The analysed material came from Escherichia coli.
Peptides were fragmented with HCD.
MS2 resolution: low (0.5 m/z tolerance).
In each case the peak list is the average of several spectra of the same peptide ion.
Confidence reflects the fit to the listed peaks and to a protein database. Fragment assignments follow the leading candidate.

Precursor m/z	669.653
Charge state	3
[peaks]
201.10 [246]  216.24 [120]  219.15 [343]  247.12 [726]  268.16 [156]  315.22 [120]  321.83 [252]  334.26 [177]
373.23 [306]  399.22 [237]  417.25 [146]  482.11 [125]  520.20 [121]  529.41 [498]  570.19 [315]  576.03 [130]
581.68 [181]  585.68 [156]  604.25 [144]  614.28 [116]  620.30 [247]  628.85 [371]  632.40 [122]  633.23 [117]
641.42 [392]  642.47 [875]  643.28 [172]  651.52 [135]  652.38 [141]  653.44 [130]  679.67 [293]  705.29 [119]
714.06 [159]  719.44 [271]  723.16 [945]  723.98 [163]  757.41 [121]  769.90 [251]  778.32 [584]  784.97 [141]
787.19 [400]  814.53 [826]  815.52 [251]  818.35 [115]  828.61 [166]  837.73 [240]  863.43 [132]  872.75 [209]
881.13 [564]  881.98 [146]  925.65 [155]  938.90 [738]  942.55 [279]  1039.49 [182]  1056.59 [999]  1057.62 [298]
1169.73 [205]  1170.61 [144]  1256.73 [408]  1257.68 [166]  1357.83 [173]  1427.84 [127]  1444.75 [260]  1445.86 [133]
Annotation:
| m/z | ion |
|---|---|
| 373.23 | y3 |
| 529.41 | y4 |
| 642.47 | y5 |
| 321.83 | y5++ |
| 757.41 | y6 |
| 814.53 | y7 |
| 942.55 | y8 |
| 1056.59 | y9 |
| 1169.73 | y10 |
| 585.68 | y10++ |
| 1256.73 | y11 |
| 628.85 | y11++ |
| 1357.83 | y12 |
| 679.67 | y12++ |
| 1444.75 | y13 |
| 723.16 | y13++ |
| 787.19 | y14++ |
| 837.73 | y15++ |
| 881.13 | y16++ |
| 938.90 | y17++ |
| 247.12 | b2 |
| 334.26 | b3 |
| 818.35 | b15++ |
| 714.06 | y13-H2O++ |
| 828.61 | y15-H2O++ |
| 417.25 | b4-H2O |
| 219.15 | a2 |
| 643.28 | y5 M+1 |
| 815.52 | y7 M+1 |
| 1057.62 | y9 M+1 |
| 1170.61 | y10 M+1 |
| 1257.68 | y11 M+1 |
| 1445.86 | y13 M+1 |
Plausible peptides:
1. MDSTQSTSLNQGDIRPEK (prob. 0.99)
Modified residues: none; Elemental formula: C80H135N25O33S; Calculated mass: 2005.9375 Da; Matched intensity: 67%; Protein: Uncharacterized protein YddB (yddB, P31827); Taxon: Escherichia coli; Residues whose order the peaks leave open: P16-K18